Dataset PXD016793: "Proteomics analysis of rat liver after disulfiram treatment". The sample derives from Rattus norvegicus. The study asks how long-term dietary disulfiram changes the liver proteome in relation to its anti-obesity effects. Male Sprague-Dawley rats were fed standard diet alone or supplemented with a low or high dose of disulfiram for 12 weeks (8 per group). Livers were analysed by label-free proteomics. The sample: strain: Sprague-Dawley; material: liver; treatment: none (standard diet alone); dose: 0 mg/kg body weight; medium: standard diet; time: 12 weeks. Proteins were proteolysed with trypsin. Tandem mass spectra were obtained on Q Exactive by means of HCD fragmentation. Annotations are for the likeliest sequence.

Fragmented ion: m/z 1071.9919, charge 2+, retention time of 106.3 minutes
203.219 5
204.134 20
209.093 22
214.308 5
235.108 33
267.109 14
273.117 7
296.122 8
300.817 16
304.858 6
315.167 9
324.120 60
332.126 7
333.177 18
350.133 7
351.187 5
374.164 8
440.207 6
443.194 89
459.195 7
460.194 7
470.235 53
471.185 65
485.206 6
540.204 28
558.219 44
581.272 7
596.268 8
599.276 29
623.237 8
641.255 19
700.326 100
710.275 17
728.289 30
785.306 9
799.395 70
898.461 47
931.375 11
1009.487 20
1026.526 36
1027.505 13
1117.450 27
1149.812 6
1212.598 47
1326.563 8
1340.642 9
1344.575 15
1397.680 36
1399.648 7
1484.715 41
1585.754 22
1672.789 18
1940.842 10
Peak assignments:
204.134	y2 +GK
333.177	y3 +E
470.235	y4 +H
599.276	y5 +E
700.326	y6 +T
799.395	y7 +V
898.461	y8 +V
1026.526	y9 +Q
1212.598	y10 +W
1340.642	y11 +Q
1397.680	y12 +G
1484.715	y13 +S
1585.754	y14 +T
1672.789	y15 +S
209.093	b2 +(-17.03)-QP
324.120	b3 +D
471.185	b4 +F
558.219	b5 +S
931.375	b9
1117.450	b10 +W
1344.575	b12 +QV
315.167	y3-H2O
581.272	y5-H2O
1009.487	y9-NH3
540.204	b5-H2O
641.255	b6-H2O
728.289	b7-H2O
785.306	b8-H2O
1326.563	b12-H2O
296.122	a3
443.194	a4
235.108	int. FS
267.109	int. EH
273.117	int. SGQ
332.126	int. DFS-H2O
350.133	int. DFS
374.164	int. TSGQ
459.195	int. SGQW
Plausible peptides: {"(-17.03)-QPDFSTSGQWQVVTEHEGK": 0.99}
Chemical formula: C94H135N25O33; Monoisotopic mass: 2141.9654 Da; Precursor error: +1.8 ppm; Backbone bonds with an ion: 16 of 18; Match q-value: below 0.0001; Source protein: Flavin-containing monooxygenase 5 (Fmo5, Q8K4C0); Location: 117-135; Taxon: Rattus norvegicus; Measured neutral mass: 2141.969 Da